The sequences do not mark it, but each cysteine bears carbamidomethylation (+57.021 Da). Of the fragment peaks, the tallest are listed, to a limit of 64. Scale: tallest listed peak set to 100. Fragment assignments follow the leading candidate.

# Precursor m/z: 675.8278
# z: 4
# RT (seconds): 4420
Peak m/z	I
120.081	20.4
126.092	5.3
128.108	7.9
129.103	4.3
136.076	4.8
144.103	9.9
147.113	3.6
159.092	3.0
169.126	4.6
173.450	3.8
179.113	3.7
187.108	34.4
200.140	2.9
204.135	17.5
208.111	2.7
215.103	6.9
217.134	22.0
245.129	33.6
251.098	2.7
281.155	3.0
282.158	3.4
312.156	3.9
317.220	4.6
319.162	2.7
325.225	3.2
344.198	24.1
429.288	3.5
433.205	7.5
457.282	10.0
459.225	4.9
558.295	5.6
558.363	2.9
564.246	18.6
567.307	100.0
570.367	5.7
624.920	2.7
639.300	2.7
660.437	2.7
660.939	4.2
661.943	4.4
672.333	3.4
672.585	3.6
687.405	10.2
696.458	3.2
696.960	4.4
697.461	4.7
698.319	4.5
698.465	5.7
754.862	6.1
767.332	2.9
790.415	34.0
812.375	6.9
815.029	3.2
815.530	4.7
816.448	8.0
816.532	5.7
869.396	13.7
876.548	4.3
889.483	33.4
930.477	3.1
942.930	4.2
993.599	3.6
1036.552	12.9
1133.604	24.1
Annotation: 120.081 is immonium F, 129.103 is y1-H2O, 147.113 is y1, 187.108 is y2-NH3, 204.135 is y2, 317.220 is y3, 558.363 is y5, 687.405 is y6, 698.319 is b13++, 754.862 is b14++, 767.332 is b7, 812.375 is b15++, 816.448 is y7, 869.396 is b16++, 942.930 is b17++
Top candidate: GENHSLEIGSHSFIDNFEEQLIGK (probable)
PTMs: none; Precursor mass error: -0.2 ppm; Intensity explained: 23%; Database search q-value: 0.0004; Neutral mass: 2699.282 Da; Residues whose order the peaks leave open: G1-E7, I8-F13, Q20-L21

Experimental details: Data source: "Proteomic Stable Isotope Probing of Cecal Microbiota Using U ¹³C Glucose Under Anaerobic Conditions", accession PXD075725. Conditions of this sample: organism: mouse cecal microbiota; treatment: 100% U-13C glucose labelling; medium: deoxygenated M9 medium with 0.3 g/L sodium thioglycolate; setting: anaerobic incubation. The proteins were cleaved with trypsin. Fragment spectra were generated by HCD and measured on Orbitrap Fusion Lumos.